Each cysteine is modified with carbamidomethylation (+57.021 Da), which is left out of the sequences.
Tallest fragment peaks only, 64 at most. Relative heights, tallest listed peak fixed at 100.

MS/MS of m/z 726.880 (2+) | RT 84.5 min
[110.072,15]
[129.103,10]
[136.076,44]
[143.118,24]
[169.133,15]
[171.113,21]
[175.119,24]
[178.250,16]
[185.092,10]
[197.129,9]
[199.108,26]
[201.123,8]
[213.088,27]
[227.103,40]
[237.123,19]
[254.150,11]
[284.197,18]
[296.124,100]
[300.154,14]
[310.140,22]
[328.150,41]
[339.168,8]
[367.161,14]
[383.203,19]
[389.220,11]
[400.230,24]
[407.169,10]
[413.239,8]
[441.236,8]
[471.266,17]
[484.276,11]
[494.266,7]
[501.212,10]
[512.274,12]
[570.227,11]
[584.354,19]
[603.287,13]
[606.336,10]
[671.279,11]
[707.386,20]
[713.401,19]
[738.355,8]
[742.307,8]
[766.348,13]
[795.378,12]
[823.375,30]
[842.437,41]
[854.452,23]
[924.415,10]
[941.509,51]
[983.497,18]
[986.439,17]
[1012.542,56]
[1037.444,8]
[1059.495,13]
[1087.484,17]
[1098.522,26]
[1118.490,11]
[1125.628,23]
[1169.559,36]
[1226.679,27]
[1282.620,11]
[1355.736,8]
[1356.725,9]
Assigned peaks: 175.12 -> y1 | 606.34 -> y5 | 707.39 -> y6 | 854.45 -> y7 | 983.50 -> y8 | 1098.52 -> y9 | 1169.56 -> y10 | 171.11 -> b2 | 284.20 -> b3 | 143.12 -> a2
Possible peptides:
1. AVIADEFTFANVR (almost certain)
Modified residues: none | Calculated mass: 1451.7409 Da | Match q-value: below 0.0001 | Measured neutral mass: 1451.745 Da

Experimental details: Derived from Moorella thermoacetica ATCC 39073. Experimental condition: strain: ATCC 39073. Protease: trypsin. For these measurements the instrument was Orbitrap Fusion Lumos and fragmentation was done by HCD.